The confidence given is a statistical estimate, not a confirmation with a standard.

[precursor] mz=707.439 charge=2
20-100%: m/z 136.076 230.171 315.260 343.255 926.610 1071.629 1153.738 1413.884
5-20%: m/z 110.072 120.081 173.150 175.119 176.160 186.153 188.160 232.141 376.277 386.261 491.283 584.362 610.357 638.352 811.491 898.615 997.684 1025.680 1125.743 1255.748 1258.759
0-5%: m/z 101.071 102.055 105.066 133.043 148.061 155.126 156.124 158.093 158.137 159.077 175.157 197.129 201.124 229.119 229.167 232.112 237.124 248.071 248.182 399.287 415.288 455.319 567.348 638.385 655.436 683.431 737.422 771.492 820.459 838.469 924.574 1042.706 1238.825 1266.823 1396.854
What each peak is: imm Q = 101.071, imm E = 102.055, y1 = 148.061, intact tag = 230.171, a1 = 315.260, b1 = 343.255, int(PK[TMT6plex]E) = 584.362, int(PK[TMT6plex]EV) = 683.431, int(PK[TMT6plex]EVQ) = 811.491, a4 = 898.615, int(PK[TMT6plex]EVQL) = 924.574, b4 = 926.610, a5 = 997.684, b5 = 1025.680, y7 = 1071.629, a6 = 1125.743, b6 = 1153.738, a7 = 1238.825, b7 = 1266.823, prec = 1413.884
Possible peptides: {"[TMT6plex]-LPK[TMT6plex]EVQLE": "high"}
Monoisotopic mass: 1412.8645 Da | Matched intensity: 58% | Protein: Latexin (LXN, Q9BS40) | Neutral mass: 1412.863 Da | Stretches of unproven order: P2-E4

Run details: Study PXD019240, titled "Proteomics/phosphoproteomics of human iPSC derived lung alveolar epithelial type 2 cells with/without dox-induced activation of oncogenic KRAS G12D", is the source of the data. Sample source (organism): Homo sapiens. The sample: strain: iPSC line with NKX2-1 GFP and SFTPC tdTomato reporters; material: iPSC-derived alveolar epithelial type 2 cells; genotype: doxycycline-inducible KRAS G12D in AAVS1; extract: whole proteome; tmt mix: doxycycline vs vehicle. Digestion was done with trypsin. The spectra were recorded on Q Exactive HF-X. Where isotope peaks gave a fragment's charge, it was converted to its singly charged m/z.